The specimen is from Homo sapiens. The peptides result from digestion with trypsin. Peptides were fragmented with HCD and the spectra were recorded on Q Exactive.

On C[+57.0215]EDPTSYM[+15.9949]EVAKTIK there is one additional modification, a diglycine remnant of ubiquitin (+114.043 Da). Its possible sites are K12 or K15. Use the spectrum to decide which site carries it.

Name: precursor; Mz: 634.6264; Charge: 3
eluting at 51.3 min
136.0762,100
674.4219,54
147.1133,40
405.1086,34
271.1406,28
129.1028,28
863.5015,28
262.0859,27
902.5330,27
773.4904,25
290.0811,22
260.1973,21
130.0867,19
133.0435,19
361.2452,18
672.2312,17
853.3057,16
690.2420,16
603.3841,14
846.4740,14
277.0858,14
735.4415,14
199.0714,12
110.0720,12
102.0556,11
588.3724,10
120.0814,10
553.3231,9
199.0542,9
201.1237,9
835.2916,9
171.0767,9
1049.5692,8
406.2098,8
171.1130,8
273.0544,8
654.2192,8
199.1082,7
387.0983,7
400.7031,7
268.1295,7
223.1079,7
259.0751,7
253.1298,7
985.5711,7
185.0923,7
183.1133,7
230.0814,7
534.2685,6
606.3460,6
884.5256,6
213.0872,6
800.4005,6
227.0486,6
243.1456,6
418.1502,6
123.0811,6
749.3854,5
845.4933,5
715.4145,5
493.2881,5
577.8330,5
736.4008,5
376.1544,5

The site is K12: C[+57.0215]EDPTSYM[+15.9949]EVAK[+114.0429]TIK. K12 accounts for y1 at 147.1133, y2 at 260.1973 and y3 at 361.2452, which K15 cannot do.

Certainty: high, 99%
What each peak is: E immonium 102.0556 | y1-H2O 129.1028 | y1-NH3 130.0867 | a1 133.0435 | Y immonium 136.0762 | y1 147.1133 | int. VA 171.1130 | int. DP-CO 185.0923 | int. PT 199.1082 | int. DP 213.0872 | int. M[+15.9949]E-H2O 259.0751 | y2 260.1973 | a2 262.0859 | int. M[+15.9949]E 277.0858 | b2 290.0811 | y3 361.2452 | int. M[+15.9949]EV 376.1544 | b3-H2O 387.0983 | b3 405.1086 | y4 603.3841 | b6-H2O 672.2312 | y5 674.4219 | b6 690.2420 | y12^2+ 749.3854 | y6 773.4904 | b7-H2O 835.2916 | b7 853.3057 | y7-H2O 884.5256 | y7 902.5330 | y8-CH4SO 985.5711 | y8 1049.5692